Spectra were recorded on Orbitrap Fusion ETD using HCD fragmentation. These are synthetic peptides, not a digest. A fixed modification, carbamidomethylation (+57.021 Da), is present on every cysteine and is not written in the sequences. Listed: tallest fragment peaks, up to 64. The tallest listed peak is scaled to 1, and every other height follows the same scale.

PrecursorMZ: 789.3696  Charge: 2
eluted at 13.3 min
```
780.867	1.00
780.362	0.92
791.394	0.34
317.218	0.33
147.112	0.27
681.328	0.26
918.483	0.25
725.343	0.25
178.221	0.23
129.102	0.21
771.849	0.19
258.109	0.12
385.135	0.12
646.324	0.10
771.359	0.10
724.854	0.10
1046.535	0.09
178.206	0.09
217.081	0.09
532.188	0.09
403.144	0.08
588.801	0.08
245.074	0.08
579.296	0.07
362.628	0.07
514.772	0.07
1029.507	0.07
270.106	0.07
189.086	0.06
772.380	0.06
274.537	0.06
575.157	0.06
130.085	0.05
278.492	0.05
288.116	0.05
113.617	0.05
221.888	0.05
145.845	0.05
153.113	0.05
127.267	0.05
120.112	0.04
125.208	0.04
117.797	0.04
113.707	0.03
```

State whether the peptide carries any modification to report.
Modifications to report: none.

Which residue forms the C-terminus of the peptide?
Lysine, written K.

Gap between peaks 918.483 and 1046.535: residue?
Between the peaks lies a gap of 128.052, matching glutamine (Q), for which the residue mass is 128.059.

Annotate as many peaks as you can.
147.112: y1
317.218: y3
918.483: y9
1046.535: y10
681.328: y13++
724.854: y14++
217.081: b2
288.116: b3
403.144: b4
532.188: b5
129.102: y1-H2O
130.085: y1-NH3
772.380: y8-H2O
1029.507: y10-NH3
514.772: y10-H2O++
579.296: y11-H2O++
270.106: b3-H2O
385.135: b4-H2O
189.086: a2
780.362: parent-H2O++
780.867: parent-NH3++
245.074: internal DE
258.109: internal EQ

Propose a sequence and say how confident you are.
1. ESADEQKGSEAEGLK - 99%